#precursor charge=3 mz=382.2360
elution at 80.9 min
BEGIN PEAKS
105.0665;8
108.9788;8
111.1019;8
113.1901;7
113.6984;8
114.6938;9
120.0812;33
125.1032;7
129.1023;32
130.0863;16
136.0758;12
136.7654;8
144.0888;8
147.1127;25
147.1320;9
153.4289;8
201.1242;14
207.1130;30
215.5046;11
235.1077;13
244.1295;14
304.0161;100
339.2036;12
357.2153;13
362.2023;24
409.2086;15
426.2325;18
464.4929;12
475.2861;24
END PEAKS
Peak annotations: y1+ +K 147.11, y3+ +SQ 362.20, y4+ +L 475.29, b2+ +DK 244.13, b3+ +I 357.22, y1-H2O+ 129.10, y1-NH3+ 130.09, b3-H2O+ 339.20
Sequence: DKILSLLSQK (prob. 99%)
Modifications: none | Theoretical neutral mass: 1143.6863 Da | Precursor error: -0.1 ppm | Matched intensity: 32% | Cleavages seen: 5 of 9 | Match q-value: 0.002 | Observed mass: 1143.686 Da

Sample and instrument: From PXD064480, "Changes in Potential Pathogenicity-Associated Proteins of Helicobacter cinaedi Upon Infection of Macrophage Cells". Species: Helicobacter cinaedi CCUG 18818 = ATCC BAA-847. Recorded for this sample: strain: ATCC BAA-847. The peptides result from digestion with trypsin. Tandem mass spectra were obtained on Q Exactive HF.